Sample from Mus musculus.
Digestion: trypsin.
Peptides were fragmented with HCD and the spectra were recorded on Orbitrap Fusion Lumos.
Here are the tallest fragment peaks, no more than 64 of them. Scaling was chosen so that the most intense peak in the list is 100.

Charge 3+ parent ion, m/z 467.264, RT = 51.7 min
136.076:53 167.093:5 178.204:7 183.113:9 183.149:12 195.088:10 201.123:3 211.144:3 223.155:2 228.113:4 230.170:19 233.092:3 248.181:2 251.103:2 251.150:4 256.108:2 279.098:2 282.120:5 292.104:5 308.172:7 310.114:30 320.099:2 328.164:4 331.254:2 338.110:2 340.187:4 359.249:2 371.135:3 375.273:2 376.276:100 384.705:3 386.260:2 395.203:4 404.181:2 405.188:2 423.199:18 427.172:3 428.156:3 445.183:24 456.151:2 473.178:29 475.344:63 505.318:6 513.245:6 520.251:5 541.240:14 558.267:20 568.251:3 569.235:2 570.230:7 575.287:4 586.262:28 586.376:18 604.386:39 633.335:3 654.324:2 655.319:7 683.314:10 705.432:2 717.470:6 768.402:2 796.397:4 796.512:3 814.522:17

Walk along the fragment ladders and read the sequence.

Converting the precursor at m/z 467.264 (3+) to neutral mass gives 1398.770 Da.

y series (read from the C-terminus; start 19.018, water plus a proton):
y1 376.276: +357.258 = K(+229.16)
y2 475.344: +99.068 = V
y3 604.386: +129.042 = E
y4 717.470: +113.084 = L/I
y5 814.522: +97.052 = P
From the end of the y ladder to the whole peptide (MH+): 585.26 = a gap, not read here

b series, N-terminal residue first, counted from a proton (1.007):
b2 279.098: +278.091 = a mass that would fit D + Y, or F + M, or M + M(+15.99)
b4 473.178: +194.080 = a mass that would fit G + H
b5 586.262: +113.084 = L/I
b6 683.314: +97.052 = P
b7 796.397: +113.083 = L/I
Step from the last b ion to MH+ less water: 585.37 = a gap, not read here

Combined: [278.091 Da][194.080 Da]LPLEVK(+229.16). These steps give only the mass of each gap. L = Leu or Ile.

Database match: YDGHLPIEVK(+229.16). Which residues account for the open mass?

- YD: calculated 278.090, observed 278.091
- GH: calculated 194.080, observed 194.080
Its calculated mass is 1398.771 Da, and the precursor gives 1398.770.

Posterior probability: 99%
Fragment ions: 136.076 = imm Y, 167.093 = int GH-CO, 183.149 = int LP-CO, 195.088 = int GH, 211.144 = int LP, 223.155 = int HL-CO, 230.170 = whole tag, 251.103 = a2, 251.150 = int HL, 279.098 = b2, 308.172 = int GHL, 310.114 = int DGH, 340.187 = int PIE, 359.249 = y1-NH3, 376.276 = y1, 423.199 = int DGHL, 445.183 = a4, 473.178 = b4, 475.344 = y2, 558.267 = a5, 568.251 = b5-H2O, 586.262 = b5, 586.376 = y3-H2O, 604.386 = y3, 655.319 = a6, 683.314 = b6, 717.470 = y4, 768.402 = a7, 796.397 = b7, 796.512 = y5-H2O, 814.522 = y5